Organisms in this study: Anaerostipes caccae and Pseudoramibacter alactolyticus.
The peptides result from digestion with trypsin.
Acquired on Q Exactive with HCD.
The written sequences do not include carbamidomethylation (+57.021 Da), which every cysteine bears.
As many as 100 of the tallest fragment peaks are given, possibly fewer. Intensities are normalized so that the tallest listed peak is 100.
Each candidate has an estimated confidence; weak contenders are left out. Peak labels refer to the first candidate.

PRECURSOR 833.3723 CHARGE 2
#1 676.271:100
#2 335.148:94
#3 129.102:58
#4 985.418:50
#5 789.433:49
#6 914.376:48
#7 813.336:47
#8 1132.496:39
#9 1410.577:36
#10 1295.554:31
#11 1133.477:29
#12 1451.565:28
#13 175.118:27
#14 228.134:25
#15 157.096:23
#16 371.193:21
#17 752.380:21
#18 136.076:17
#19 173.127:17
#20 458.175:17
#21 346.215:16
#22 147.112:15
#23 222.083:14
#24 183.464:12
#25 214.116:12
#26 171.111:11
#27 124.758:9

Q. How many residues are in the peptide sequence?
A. Number of residues: 14.

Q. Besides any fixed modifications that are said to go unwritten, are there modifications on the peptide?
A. None.

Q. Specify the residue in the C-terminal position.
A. Residue: arginine (R).

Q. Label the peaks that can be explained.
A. 676.271 (y5); 335.148 (y2); 129.102 (a2); 985.418 (y8); 914.376 (y7); 813.336 (y6); 1132.496 (y9); 1410.577 (y11); 1295.554 (y10); 175.118 (y1); 157.096 (b2); 371.193 (b4); 136.076 (imm(Y))

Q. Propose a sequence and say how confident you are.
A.
  GVVDYFATHPEDCR: 0.99